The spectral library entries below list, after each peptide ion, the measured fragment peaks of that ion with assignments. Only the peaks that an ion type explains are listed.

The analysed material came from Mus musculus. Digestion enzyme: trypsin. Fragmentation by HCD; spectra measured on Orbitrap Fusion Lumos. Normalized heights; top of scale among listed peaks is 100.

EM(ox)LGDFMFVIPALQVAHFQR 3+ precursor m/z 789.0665
120.08, 24 imm F
141.10, 6 internal PA-CO
169.10, 12 internal PA
209.10, 4 internal AH
213.09, 6 b2-CH4SO
219.15, 8 internal FV-CO
247.14, 5 internal FV
251.12, 12 internal FM-CO
259.07, 25 b2-H2O
277.09, 10 b2
279.12, 19 internal FM
282.18, 6 internal IPA
286.14, 13 internal LGD
320.12, 6 internal GDF
372.16, 7 b3-H2O
378.18, 5 internal MFV
410.24, 9 internal PALQ
426.18, 5 internal FMF
450.25, 7 y3
544.21, 12 b5-H2O
570.28, 4 y4-NH3
583.83, 8 y10 2+
587.31, 9 y4
658.34, 16 y5
691.28, 4 b6-H2O
757.41, 17 y6
868.44, 4 y7-NH3
885.47, 17 y7
998.55, 10 y8
1069.59, 11 y9
1149.62, 10 y10-NH3
1166.64, 100 y10
1279.73, 14 y11
1280.73, 15 y11 isotope
1378.79, 6 y12
1379.80, 7 y12 isotope
Assignment confidence: 99%